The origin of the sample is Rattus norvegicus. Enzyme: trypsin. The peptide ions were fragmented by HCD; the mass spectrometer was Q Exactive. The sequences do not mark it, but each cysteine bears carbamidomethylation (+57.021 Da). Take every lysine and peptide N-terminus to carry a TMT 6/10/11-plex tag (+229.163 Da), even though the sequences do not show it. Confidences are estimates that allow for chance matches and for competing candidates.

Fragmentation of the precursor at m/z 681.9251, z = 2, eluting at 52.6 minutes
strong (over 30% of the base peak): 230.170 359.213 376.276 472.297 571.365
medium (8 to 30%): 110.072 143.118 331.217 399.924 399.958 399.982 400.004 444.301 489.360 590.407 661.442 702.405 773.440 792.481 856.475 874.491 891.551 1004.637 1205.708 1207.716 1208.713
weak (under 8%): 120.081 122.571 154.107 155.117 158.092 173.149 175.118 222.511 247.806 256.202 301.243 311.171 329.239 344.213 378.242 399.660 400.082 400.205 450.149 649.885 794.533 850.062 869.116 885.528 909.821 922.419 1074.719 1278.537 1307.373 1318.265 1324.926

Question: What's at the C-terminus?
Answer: K, lysine.

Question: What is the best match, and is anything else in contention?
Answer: ELVMATLK
Match probability: 99%

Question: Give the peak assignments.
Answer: 230.17 whole tag, 331.22 a1, 359.21 b1, 376.28 y1, 444.30 a2, 472.30 b2, 489.36 y2, 571.37 b3, 590.41 y3, 661.44 y4, 702.41 b4, 773.44 b5, 792.48 y5, 856.48 b6-18, 874.49 b6, 891.55 y6, 1004.64 y7

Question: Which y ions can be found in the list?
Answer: y1, y2, y3, y4, y5, y6 and y7.